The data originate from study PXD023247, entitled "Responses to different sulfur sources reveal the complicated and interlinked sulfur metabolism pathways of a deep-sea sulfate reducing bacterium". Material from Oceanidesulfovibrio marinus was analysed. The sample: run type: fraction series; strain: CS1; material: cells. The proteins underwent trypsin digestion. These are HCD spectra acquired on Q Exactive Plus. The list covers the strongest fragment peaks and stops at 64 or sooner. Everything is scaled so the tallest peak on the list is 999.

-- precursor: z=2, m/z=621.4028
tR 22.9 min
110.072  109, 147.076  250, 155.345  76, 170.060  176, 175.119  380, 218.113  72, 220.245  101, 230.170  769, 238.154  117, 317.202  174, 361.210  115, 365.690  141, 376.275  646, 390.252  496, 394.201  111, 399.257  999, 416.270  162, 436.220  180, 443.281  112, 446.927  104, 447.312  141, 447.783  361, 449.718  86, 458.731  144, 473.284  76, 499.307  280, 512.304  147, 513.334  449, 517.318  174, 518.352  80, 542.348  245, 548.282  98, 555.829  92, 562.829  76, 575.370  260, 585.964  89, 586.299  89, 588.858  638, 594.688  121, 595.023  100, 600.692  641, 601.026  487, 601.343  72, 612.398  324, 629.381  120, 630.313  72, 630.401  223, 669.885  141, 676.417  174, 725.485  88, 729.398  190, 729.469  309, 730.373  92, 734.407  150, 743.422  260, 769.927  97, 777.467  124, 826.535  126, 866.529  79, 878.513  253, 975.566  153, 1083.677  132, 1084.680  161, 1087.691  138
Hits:
* (tmt)-SVTLVHK(tmt) (confidence 0.99)
Monoisotopic mass: 1240.7909 Da; Error: +0.1 ppm; Share of listed intensity explained: 29%; Cleavages seen: 6 of 6; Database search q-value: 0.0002; Observed mass: 1240.791 Da; Order taken from the database: none
Fragment ions: 376.28: y1, 513.33: y2, 612.40: y3, 725.49: y4, 826.54: y5, 317.20: b1, 416.27: b2, 517.32: b3, 630.40: b4, 729.47: b5, 866.53: b6, 499.31: b3-H2O, 110.07: immonium H, 230.17: tag ion